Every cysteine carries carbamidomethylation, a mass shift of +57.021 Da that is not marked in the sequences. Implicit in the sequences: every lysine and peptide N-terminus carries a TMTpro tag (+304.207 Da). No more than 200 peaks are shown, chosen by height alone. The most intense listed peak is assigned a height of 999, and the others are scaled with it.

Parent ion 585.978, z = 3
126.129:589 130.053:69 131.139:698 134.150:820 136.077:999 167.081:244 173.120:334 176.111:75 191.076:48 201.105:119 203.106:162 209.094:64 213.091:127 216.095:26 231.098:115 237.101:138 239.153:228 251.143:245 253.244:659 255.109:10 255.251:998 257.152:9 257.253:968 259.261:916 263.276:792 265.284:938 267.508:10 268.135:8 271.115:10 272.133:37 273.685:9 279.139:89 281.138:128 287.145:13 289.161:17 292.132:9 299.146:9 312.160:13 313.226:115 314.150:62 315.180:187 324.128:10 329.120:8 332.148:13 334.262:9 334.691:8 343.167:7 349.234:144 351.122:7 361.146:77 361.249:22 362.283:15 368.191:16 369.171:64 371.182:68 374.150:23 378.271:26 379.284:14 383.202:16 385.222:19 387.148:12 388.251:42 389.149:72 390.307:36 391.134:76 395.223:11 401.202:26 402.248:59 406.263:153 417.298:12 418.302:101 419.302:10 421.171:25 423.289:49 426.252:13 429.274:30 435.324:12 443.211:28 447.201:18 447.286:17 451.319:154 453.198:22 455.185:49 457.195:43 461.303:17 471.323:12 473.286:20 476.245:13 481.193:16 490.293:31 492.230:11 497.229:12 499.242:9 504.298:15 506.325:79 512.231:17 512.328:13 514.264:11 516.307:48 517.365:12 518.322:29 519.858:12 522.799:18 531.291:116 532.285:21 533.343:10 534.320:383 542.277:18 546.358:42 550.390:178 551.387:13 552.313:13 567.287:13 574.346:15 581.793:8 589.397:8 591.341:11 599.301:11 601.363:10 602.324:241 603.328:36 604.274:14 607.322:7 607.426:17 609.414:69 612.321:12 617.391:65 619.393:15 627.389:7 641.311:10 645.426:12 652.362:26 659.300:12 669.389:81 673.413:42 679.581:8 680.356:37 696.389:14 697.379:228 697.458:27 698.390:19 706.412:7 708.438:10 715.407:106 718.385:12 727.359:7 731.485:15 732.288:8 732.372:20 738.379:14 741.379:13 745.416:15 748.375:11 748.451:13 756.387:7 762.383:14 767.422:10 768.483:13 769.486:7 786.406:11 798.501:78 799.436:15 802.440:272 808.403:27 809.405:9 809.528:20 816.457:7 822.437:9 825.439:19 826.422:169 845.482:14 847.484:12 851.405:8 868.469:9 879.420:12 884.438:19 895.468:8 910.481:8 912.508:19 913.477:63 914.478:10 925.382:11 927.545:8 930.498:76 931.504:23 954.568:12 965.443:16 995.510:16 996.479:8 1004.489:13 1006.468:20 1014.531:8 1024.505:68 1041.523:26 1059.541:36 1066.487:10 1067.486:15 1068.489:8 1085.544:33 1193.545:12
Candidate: TQYEQSLAELNR (99%)
Cleavages seen: 10 of 11
Protein match: Protein kinase C and casein kinase II substrate protein 3 (Pacsin3, G3GYK0)
Measured neutral mass: 1754.912 Da
Annotation: y2 +NR (289.16), y3 +L (402.25), y4 +E (531.29), y5 +A (602.32), y6 +L (715.41), y7 +S (802.44), y8 +Q (930.50), y9 +E (1059.54), b1 +T (406.26), b2 +Q (534.32), b3 +Y (697.38), b4 +E (826.42), b6 +QS (1041.52), y2-NH3 (272.13), y3-NH3 (385.22), y4-NH3 (514.26), y8-NH3 (913.48), b2-H2O (516.31), b3-NH3 (680.36), a1 (378.27), a2 (506.33), a3 (669.39), int(SLAE) (401.20), int(QYE) (421.17), imm Y (136.08), reporter (126.13), reporter (131.14), reporter (134.15), y5 iso1 (603.33), y8-NH3 iso1 (914.48), y8 iso1 (931.50)

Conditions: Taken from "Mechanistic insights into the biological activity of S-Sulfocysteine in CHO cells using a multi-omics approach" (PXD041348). Source organism: Cricetulus griseus. Protein digestion was performed with trypsin. Note that the instrument was timsTOF Pro.